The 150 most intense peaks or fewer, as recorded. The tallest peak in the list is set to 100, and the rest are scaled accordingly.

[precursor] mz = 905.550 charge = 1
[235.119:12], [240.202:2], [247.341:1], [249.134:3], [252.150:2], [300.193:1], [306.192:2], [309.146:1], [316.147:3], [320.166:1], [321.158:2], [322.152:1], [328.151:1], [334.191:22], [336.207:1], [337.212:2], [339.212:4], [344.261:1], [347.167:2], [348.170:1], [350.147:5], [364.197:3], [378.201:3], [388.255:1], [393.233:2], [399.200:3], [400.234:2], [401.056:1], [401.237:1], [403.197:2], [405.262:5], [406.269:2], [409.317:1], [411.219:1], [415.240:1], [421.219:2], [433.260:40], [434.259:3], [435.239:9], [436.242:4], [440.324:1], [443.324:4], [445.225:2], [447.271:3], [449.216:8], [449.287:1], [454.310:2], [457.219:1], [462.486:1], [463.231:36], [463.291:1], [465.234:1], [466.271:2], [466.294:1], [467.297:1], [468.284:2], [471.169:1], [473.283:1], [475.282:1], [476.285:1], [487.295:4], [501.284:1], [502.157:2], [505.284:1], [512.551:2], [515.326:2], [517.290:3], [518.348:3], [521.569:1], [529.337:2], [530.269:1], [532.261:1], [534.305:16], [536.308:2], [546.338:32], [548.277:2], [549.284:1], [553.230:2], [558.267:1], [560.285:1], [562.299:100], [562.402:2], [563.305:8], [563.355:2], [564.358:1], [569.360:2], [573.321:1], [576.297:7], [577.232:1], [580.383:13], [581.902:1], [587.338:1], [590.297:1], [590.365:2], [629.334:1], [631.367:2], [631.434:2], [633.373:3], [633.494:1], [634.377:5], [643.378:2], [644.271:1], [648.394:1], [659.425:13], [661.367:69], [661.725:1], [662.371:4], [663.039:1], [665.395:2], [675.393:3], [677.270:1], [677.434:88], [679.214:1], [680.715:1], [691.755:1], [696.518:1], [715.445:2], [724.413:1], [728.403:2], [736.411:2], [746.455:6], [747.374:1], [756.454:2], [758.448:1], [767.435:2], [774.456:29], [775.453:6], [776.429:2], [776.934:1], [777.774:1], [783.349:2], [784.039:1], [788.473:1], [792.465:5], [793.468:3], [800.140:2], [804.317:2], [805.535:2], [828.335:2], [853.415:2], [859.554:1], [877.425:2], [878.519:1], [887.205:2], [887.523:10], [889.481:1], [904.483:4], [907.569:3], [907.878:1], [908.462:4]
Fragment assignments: 443.324 y4, 580.383 y5 +H, 677.434 y6 +P, 792.465 y7 +D, 463.231 b4, 562.299 b5 +V, 661.367 b6 +V, 774.456 b7 +L, 445.225 b4-H2O, 435.239 a4, 534.305 a5, 633.373 a6, 746.455 a7, 235.119 PH internal, 334.191 PHV internal, 336.207 HVV internal, 350.147 DPH internal, 433.260 PHVV internal, 449.216 DPHV internal, 449.287 HVVL internal, 546.338 PHVVL internal, 434.259 PHVV internal iso1, 436.242 a4 iso1, 563.305 b5 iso1, 662.371 b6 iso1, 775.453 b7 iso1, 793.468 y7 iso1
Best hit: LDPHVVLL, probability 99%
PTMs: none; Share of listed intensity explained: 70%; Bond coverage: 7 of 7; Taxon: Homo sapiens; Residues the ladder does not order: none

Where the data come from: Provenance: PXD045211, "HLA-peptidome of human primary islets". This one is from Homo sapiens. Conditions of this sample: material: pancreatic islets; clinical group: non-diabetic donor; treatment: none (untreated); extract: HLA class I-bound peptides (W6/32 immunoprecipitation). Protease digestion: not performed. For these measurements the instrument was timsTOF SCP.